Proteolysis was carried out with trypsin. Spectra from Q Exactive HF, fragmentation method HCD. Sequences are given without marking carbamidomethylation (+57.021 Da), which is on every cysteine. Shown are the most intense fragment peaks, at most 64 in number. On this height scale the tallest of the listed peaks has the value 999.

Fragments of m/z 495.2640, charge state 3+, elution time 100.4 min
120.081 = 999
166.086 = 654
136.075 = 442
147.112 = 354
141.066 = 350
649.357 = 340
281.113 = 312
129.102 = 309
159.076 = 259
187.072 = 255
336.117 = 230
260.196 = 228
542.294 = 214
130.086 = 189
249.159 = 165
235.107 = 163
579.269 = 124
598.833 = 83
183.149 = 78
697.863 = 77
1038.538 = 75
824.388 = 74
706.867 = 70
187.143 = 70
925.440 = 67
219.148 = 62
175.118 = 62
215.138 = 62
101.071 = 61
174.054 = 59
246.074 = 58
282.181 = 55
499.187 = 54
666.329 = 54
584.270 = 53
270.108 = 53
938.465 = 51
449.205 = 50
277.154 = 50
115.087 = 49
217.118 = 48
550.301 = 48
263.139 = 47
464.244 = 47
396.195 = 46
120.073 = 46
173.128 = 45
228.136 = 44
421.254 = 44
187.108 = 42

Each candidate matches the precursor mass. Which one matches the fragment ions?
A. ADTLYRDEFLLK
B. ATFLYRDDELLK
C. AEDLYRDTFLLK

A, sequence ADTLYRDEFLLK. Matched b and y ions per candidate: 8 for A, 4 for B and 4 for C.

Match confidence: confident
Identified fragments: imm F at 120.081; y1-H2O at 129.102; y1-NH3 at 130.086; imm Y at 136.075; y1 at 147.112; a2 at 159.076; b2 at 187.072; y3^2 at 187.143; int. TL at 215.138; int. LY-CO at 249.159; y2 at 260.196; b3-H2O at 270.108; int. LY at 277.154; y8^2 at 542.294; y9^2 at 598.833; y10^2 at 649.357; y11-H2O^2 at 697.863; y11^2 at 706.867